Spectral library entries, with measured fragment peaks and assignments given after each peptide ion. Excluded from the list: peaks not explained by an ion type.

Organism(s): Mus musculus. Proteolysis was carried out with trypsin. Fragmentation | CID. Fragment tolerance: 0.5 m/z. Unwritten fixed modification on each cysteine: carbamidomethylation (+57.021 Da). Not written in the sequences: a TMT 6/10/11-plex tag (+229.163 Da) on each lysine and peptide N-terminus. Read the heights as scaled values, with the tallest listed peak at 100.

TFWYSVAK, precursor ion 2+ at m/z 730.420
331.1	19	b1
376.2	33	y1
447.2	40	y2
450.2	7	a2
478.2	30	b2
546.3	13	y3
615.2	6	y4-18
633.2	53	y4
634.0	13	y4+i
636.2	14	a3
664.2	49	b3
665.3	5	b3+i
721.3	100	precursor-18^2
796.2	58	y5
797.2	10	y5+i
827.2	38	b4
982.5	53	y6
1013.2	25	b6
1014.4	6	b6+i
1084.5	30	b7
1129.3	37	y7
1130.4	8	y7+i
Conf.: 99%

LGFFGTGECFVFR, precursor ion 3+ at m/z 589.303
322.1	8	y2
426.9	4	b6^2
457.8	2	y7^2
510.8	2	b8-18^2
519.7	5	b8^2
536.9	2	y9^2
568.3	6	y4
569.2	3	y4+i
583.4	100	precursor-18^3
694.1	2	b4
723.1	21	b11^2
728.1	3	y5
Conf.: 99%

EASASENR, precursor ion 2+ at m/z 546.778
175.1	7	y1
272.2	19	y2-17
289.2	72	y2
331.2	5	a1
359.3	16	b1
402.3	2	a2
430.2	8	b2
431.1	2	b2+i
499.2	2	b3-18
505.2	3	y4
506.4	1	y4+i
517.1	10	b3
537.7	40	precursor-18^2
576.2	3	y5
588.3	11	b4
589.1	2	b4+i
645.1	2	y6-18
657.2	4	b5-18
663.3	7	y6
675.2	15	b5
676.3	2	b5+i
734.2	18	y7
735.2	4	y7+i
786.2	14	b6-18
787.2	2	b6-18+i
804.3	100	b6
805.3	12	b6+i
918.3	17	b7
919.3	3	b7+i
Conf.: 99%

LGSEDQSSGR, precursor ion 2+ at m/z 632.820
315.3	5	a1
343.3	11	b1
400.3	5	b2
487.3	4	b3
516.3	13	y5-18
534.3	85	y5
535.4	4	y5+i
588.3	2	a4
616.3	14	b4
623.9	42	precursor-18^2
649.2	11	y6
650.2	1	y6+i
731.3	100	b5
732.2	11	b5+i
778.2	2	y7
859.6	10	b6
865.4	4	y8
922.3	30	y9
923.3	2	y9+i
946.3	7	b7
947.3	1	b7+i
1015.5	2	b8-18
1033.3	5	b8
1090.4	6	b9
1091.5	2	b9+i
Conf.: 99%